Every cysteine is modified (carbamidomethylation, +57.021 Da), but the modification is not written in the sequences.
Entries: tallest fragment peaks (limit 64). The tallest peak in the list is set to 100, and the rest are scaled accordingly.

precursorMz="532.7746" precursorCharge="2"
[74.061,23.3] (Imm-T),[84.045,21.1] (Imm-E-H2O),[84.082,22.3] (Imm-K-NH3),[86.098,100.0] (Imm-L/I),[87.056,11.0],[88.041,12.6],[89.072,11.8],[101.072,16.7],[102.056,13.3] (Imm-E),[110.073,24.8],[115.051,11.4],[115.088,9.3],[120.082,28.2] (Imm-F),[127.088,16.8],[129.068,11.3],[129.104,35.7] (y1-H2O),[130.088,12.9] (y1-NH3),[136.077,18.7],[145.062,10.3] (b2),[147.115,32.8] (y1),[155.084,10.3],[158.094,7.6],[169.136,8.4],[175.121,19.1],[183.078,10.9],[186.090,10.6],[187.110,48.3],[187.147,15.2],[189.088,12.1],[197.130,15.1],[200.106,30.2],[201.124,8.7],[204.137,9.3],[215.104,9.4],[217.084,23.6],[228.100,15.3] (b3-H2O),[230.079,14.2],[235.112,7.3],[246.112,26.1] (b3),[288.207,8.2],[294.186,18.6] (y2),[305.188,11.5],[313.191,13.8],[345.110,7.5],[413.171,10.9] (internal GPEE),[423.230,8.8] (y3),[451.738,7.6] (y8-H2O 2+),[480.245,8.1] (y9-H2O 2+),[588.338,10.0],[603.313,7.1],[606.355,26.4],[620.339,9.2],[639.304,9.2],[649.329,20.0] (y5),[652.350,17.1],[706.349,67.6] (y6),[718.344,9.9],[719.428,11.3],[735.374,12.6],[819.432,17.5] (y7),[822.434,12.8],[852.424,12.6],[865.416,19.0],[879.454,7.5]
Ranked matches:
1) SGTLGPEEFK, probability 0.99
Mods: none
Molecular formula: C47H73N11O17
Precursor mass error: +15.1 ppm
Backbone bonds with an ion: 7 of 9
Source protein: Alpha-actinin-1 (ACTN1, P12814)
Location: 763-772
Observed mass: 1063.535 Da
Order taken from the database: S1-G2, P6-E7

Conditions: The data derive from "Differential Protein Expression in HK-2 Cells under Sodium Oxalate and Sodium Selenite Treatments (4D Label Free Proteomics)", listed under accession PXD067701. Taxon: Homo sapiens. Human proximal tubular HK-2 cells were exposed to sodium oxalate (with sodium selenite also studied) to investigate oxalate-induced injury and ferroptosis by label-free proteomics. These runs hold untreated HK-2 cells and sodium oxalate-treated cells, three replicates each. Experimental condition: strain: HK-2; material: cells. Protein digestion was performed with trypsin. Spectra were recorded on Q Exactive using HCD fragmentation.